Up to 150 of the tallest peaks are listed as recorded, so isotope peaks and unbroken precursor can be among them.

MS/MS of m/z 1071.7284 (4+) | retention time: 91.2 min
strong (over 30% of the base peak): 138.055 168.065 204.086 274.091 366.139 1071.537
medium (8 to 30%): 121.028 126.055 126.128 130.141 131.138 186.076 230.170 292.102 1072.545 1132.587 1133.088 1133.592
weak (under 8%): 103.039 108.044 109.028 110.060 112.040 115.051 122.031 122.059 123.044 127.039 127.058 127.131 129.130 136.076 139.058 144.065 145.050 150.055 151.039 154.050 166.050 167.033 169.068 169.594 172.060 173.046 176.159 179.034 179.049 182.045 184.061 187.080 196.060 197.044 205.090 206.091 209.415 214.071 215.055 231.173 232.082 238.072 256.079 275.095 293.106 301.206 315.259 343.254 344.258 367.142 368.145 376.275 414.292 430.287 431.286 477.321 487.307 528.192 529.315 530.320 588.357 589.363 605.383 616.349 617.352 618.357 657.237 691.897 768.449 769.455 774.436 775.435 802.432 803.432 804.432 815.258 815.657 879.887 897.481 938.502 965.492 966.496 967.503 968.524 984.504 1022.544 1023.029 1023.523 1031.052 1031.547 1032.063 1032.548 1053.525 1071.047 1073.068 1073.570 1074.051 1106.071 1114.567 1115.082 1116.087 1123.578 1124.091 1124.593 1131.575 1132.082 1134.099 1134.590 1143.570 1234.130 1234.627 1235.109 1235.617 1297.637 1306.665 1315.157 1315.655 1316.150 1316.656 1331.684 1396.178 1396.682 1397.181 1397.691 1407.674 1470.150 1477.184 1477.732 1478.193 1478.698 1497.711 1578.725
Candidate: (+229.16)-ALDNSSLYAEYQTK(+229.16), glycosylated (about 2223 Da of glycan, composition uncertain) - 0.90
Measured neutral mass: 4282.884 Da
Marked peaks: 126.128 reporter ion, 127.131 reporter ion, 129.130 reporter ion, 130.141 reporter ion, 131.138 reporter ion, 136.076 imm. Y, 138.055 ox HexNAc fragment, 139.058 ox HexNAc fragment iso1, 144.065 ox HexNAc fragment, 168.065 ox HexNAc-2H2O, 169.068 ox HexNAc-2H2O iso1, 186.076 ox HexNAc-H2O, 187.080 ox HexNAc-H2O iso1, 204.086 ox HexNAc, 205.090 ox HexNAc iso1, 206.091 ox HexNAc iso2, 230.170 cleaved tag, 231.173 cleaved tag iso1, 301.206 b1, 366.139 ox HexHexNAc, 367.142 ox HexHexNAc iso1, 368.145 ox HexHexNAc iso2, 376.275 y1, 477.321 y2, 528.192 ox Hex2HexNAc, 529.315 b3, 530.320 b3 iso1, 588.357 y3-NH3, 589.363 y3-NH3 iso1, 605.383 y3, 768.449 y4, 769.455 y4 iso1, 897.481 y5, 968.524 y6, 1031.052 Y0++, 1031.547 Y0++ iso1, 1131.575 y7, 1132.587 Y1++, 1133.088 Y1++ iso1, 1133.592 Y1++ iso2, 1134.099 Y1++ iso3, 1234.130 Y2++, 1234.627 Y2++ iso1, 1315.157 Y3++, 1315.655 Y3++ iso1, 1316.150 Y3++ iso2, 1316.656 Y3++ iso3, 1396.178 Y4++, 1396.682 Y4++ iso1, 1397.181 Y4++ iso2, 1397.691 Y4++ iso3, 1477.184 Y5++

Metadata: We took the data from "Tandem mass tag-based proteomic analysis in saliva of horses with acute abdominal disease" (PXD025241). Species of origin: Equus caballus. Saliva collected by Salivette; acetone precipitation, DTT reduction, iodoacetamide alkylation, trypsin digestion, TMT 6-plex labelling with pooled internal standard; nano-LC (UltiMate 3000 RSLCnano) with Q Exactive Plus MS/MS. Conditions of this sample: material: saliva; mixed conditions: acute abdominal disease and healthy horses with pooled internal standard. The digest was prepared with trypsin. Tandem mass spectra were obtained on Q Exactive Plus.